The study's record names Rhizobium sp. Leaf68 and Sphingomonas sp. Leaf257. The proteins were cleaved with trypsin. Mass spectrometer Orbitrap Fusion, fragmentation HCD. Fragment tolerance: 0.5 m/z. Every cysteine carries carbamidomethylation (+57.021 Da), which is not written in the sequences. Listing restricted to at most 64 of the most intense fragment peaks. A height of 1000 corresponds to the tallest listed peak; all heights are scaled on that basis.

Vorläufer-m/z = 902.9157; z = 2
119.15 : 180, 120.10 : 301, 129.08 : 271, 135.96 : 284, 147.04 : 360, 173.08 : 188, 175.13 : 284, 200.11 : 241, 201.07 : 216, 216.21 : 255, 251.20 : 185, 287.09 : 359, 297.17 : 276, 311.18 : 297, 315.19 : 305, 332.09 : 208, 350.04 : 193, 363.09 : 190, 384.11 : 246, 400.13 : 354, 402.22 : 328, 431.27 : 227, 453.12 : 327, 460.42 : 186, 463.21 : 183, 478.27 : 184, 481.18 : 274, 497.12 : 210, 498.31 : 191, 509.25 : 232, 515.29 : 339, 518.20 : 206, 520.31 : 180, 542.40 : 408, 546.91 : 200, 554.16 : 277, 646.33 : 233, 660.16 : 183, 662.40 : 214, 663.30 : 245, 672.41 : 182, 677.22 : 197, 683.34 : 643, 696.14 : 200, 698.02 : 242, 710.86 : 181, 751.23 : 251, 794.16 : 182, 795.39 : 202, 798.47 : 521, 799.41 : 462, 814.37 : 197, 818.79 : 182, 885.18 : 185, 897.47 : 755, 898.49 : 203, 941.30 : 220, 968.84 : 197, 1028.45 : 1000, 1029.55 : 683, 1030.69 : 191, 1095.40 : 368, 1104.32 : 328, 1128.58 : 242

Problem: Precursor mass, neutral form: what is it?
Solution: In daltons, 1803.817, from (m/z − 1.00728) × 2.

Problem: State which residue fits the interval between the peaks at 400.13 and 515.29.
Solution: A residue mass of 115.03, that of aspartate (D), matches the observed gap of 115.16.

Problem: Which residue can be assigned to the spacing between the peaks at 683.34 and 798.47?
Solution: Taking the difference yields 115.13, in agreement with aspartate (D), residue mass 115.03.

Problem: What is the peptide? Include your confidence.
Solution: LSQADYVMVDTEFMR (confident)

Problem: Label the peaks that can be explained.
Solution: 175.13: y1 +R | 453.12: y3 +FM | 683.34: y5 +TE | 798.47: y6 +D | 897.47: y7 +V | 1028.45: y8 +M | 400.13: b4 | 515.29: b5 +D | 311.18: b3-H2O | 173.08: a2 | 120.10: F immonium | 135.96: Y immonium | 898.49: y7 M+1 | 1029.55: y8 M+1

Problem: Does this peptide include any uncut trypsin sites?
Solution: No, none.

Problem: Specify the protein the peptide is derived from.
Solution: Ribonuclease D (rnd, A0A147J3N0, Sphingomonas sanguinis), residues 20 to 34.